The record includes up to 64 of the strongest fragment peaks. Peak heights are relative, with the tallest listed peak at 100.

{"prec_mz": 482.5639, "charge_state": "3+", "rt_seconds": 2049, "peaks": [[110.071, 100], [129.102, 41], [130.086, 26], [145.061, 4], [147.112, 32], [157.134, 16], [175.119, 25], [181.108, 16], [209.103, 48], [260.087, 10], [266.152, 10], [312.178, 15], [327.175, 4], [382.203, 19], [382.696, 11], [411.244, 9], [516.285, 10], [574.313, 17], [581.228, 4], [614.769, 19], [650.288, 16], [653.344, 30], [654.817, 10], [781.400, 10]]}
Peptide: HAQEDESGRAFAK
Probability: 0.90
Other possibilities: -
Modified residues: none
Calculated monoisotopic mass: 1444.6695 Da
Error: +0.3 ppm
Bond coverage: 5 of 12
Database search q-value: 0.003
Measured neutral mass: 1444.670 Da
Order not shown by the fragments: Q3-D5, E6-F11
Matched peaks: 110.071 (imm. H) | 209.103 (b2+) | 129.102 (y1-H2O+) | 147.112 (y1+) | 130.086 (y1-NH3+) | 614.769 (b11++) | 181.108 (a2+) | 650.288 (b12++) | 654.817 (y12++) | 145.061 (int(SG)) | 581.228 (b5+)

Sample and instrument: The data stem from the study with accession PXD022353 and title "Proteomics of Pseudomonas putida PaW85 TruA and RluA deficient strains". Species: Pseudomonas putida KT2440. Experimental condition: strain: PaW85 (KT2440 isogenic); material: whole cells; genotype: rluA deletion; medium: M9 glucose + casamino acids; time: mid-log phase. Proteolytic enzyme: trypsin. Instrument = LTQ Orbitrap XL.